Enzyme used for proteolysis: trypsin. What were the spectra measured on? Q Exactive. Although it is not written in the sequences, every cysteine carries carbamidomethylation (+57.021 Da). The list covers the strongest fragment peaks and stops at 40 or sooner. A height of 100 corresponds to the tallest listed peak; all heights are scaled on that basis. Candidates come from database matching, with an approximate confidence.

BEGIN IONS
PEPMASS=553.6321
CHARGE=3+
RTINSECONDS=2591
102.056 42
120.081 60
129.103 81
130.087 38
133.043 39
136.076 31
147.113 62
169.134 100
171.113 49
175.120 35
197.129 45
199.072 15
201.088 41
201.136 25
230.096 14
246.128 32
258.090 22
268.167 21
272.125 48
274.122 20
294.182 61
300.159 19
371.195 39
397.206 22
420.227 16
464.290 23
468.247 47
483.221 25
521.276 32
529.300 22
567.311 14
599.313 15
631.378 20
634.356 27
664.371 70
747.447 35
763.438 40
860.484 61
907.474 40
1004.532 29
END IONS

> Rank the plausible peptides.
QDKGAVEAPVAEAVFK [confident]

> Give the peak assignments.
102.056: imm. E, 120.081: imm. F, 129.103: y1-H2O, 130.087: y1-NH3, 147.113: y1, 197.129: y3++, 268.167: int. APV, 272.125: int. AEA, 294.182: y2, 300.159: b6++, 371.195: int. AVEA, 397.206: int. VEAP, 464.290: y4, 468.247: int. PVAEA, 483.221: b5-NH3, 567.311: int. PVAEAV, 599.313: b6, 664.371: y6, 763.438: y7, 860.484: y8
Likely also present: TPCLITCIK/2 at m/z 553.29, with 420.227: y3, 521.276: y4, 747.447: y6, 907.474: y7, 1004.532: y8